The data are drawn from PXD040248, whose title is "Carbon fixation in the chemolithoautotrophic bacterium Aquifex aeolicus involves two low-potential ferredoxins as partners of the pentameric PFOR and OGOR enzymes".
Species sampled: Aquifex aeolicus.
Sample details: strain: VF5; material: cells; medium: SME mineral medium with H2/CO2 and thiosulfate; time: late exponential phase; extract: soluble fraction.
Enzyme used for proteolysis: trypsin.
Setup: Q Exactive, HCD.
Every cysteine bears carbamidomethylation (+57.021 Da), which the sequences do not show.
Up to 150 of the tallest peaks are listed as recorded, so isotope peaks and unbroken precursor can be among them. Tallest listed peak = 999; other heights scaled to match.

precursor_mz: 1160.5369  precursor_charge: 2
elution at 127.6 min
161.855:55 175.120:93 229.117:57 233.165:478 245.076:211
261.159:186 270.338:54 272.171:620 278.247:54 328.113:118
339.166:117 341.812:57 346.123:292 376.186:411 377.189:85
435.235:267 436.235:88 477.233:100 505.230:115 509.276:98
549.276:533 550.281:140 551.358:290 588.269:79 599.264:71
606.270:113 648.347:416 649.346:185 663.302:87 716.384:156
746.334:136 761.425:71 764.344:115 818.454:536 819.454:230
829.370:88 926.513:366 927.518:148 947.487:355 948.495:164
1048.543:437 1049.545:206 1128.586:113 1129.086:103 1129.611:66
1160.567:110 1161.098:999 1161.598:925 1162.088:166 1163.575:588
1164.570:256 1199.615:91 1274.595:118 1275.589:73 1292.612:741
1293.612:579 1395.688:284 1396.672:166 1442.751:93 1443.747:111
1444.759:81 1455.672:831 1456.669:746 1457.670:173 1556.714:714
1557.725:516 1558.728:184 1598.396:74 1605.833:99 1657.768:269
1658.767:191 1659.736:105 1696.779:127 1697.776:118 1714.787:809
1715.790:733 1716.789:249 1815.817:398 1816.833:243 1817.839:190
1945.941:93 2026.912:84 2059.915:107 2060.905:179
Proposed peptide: FLDETGTTYEDTEGLVNYPR, 99%
PTMs: none
Elemental formula: C102H150N24O38
Calculated monoisotopic mass: 2319.0543 Da
Precursor error: +2.1 ppm
Species: Aquifex aeolicus
Neutral mass: 2319.059 Da
Stretches of unproven order: F1-L2
Peak assignments:
y1 175.120
int LD 229.117
a2 233.165
int DE 245.076
b2 261.159
y2 272.171
int DET-H2O 328.113
int DET 346.123
b3 376.186
b3 M+1 377.189
y3 435.235
y3 M+1 436.235
a4 477.233
b4 505.230
y4 549.276
y4 M+1 550.281
b5-H2O 588.269
b5 606.270
y5 648.347
y5 M+1 649.346
b6 663.302
b7-H2O 746.334
y6 761.425
b7 764.344
y7 818.454
y7 M+1 819.454
y8 947.487
y8 M+1 948.495
y9 1048.543
y9 M+1 1049.545
y10 1163.575
y10 M+1 1164.570
y11-H2O 1274.595
y11-H2O M+1 1275.589
y11 1292.612
y11 M+1 1293.612
y12 1455.672
y12 M+1 1456.669
y12 M+2 1457.670
y13 1556.714
y13 M+1 1557.725
y13 M+2 1558.728
y14 1657.768
y14 M+1 1658.767
y15-H2O 1696.779
y15-H2O M+1 1697.776
y15 1714.787
y15 M+1 1715.790
y15 M+2 1716.789
y16 1815.817
y16 M+1 1816.833
y16 M+2 1817.839
y18 2059.915
y18 M+1 2060.905